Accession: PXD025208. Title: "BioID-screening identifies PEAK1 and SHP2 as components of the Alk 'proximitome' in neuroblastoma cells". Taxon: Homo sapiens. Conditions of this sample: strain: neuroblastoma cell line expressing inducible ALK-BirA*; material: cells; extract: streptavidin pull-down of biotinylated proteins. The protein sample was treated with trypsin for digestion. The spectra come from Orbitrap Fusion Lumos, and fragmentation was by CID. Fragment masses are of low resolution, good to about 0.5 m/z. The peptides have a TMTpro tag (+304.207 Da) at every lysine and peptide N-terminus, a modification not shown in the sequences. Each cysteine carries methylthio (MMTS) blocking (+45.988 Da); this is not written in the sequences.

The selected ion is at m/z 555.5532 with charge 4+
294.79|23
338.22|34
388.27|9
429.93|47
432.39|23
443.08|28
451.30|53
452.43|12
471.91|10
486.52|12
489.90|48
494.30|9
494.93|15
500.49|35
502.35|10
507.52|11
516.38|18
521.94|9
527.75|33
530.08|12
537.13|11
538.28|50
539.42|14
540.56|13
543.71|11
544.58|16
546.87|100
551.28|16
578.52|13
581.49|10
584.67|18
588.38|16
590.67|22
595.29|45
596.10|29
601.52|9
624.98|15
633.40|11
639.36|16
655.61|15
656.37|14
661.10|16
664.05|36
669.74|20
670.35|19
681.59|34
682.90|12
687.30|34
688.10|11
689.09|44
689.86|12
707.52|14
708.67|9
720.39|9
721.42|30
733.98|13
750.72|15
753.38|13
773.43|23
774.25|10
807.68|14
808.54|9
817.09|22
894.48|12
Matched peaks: 451.30 y(1); 538.28 y(2); 639.36 y(3); 753.38 y(4); 624.98 y(8)++; 681.59 y(9)++; 500.49 y(10)+++; 721.42 b(4); 429.93 b(5)++; 486.52 b(6)++; 601.52 b(8)++; 669.74 b(9)++; 733.98 b(10)++; 489.90 b(10)+++; 527.75 b(11)+++; 452.43 y(1) isotope; 539.42 y(2) isotope
Hits: {"ESTVHIETHQNTSK": "high, 99%"}
PTMs: only the fixed ones
Molecular formula: C82[13C]14H157N23[15N]4O32
Monoisotopic mass: 2218.1839 Da
Mass error: -0.1 ppm
Bond coverage: 9 of 13
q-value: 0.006
Order taken from the database: E1-V4, E7-T8